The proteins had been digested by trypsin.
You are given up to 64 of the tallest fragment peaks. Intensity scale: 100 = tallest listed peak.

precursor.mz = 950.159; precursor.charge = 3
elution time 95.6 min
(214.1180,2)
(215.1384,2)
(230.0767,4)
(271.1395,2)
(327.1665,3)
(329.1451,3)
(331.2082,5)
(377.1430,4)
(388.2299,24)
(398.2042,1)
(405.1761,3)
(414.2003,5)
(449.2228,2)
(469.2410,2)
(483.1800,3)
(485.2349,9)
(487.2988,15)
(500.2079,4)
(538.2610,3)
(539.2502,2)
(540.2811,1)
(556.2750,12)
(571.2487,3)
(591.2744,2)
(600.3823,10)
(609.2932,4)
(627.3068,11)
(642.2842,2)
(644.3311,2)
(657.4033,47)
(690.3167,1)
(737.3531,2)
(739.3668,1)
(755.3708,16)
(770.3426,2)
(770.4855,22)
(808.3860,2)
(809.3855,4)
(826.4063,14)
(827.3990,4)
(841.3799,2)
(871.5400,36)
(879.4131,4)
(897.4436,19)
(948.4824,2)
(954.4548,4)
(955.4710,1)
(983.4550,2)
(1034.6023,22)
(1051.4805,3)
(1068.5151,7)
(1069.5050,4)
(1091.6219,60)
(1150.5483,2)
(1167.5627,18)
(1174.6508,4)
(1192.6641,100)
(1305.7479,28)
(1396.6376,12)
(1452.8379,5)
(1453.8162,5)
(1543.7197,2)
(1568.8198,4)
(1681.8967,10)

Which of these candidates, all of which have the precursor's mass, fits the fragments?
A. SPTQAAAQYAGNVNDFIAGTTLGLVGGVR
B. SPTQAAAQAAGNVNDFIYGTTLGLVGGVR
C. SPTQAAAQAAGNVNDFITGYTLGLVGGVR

C - SPTQAAAQAAGNVNDFITGYTLGLVGGVR.

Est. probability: 0.99
Annotated peaks: 214.1180 (internal-NV), 215.1384 (internal-IT), 230.0767 (internal-ND), 271.1395 (internal-QAA), 327.1665 (internal-PTQ), 329.1451 (internal-VND), 331.2082 (y3), 377.1430 (internal-NDF), 388.2299 (y4), 398.2042 (internal-PTQA), 414.2003 (b4), 469.2410 (internal-PTQAA), 485.2349 (b5), 487.2988 (y5), 538.2610 (b6-H2O), 539.2502 (b6-NH3), 540.2811 (internal-PTQAAA), 556.2750 (b6), 600.3823 (y6), 609.2932 (b7-H2O), 627.3068 (b7), 657.4033 (y7), 737.3531 (b8-H2O), 755.3708 (b8), 770.4855 (y8), 808.3860 (b9-H2O), 809.3855 (b9-NH3), 826.4063 (b9), 871.5400 (y9), 897.4436 (b10), 954.4548 (b11), 1034.6023 (y10), 1051.4805 (b12-NH3), 1068.5151 (b12), 1091.6219 (y11), 1150.5483 (b13-NH3), 1167.5627 (b13), 1174.6508 (y12-H2O), 1192.6641 (y12), 1305.7479 (y13), 1396.6376 (b15), 1452.8379 (y14), 1543.7197 (b16), 1681.8967 (y16)